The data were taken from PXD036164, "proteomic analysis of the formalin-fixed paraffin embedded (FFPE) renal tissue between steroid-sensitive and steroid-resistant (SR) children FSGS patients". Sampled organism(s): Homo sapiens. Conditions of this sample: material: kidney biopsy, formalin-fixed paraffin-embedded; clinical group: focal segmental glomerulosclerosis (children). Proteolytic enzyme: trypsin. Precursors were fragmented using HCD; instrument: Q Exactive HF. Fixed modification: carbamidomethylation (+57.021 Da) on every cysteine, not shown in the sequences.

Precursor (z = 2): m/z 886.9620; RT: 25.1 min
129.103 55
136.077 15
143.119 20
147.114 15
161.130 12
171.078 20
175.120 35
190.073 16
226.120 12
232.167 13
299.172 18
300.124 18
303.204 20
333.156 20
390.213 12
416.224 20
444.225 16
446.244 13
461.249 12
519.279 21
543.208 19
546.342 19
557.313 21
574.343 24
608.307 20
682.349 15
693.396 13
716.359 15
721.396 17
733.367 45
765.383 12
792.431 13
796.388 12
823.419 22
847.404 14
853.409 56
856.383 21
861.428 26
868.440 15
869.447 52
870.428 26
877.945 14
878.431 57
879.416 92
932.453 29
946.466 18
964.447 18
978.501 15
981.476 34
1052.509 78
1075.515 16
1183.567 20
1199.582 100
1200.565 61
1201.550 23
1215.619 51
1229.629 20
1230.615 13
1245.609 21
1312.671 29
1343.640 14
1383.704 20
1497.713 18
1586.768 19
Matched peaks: -
Ranking: not identified
Precursor neutral mass: 1771.909 Da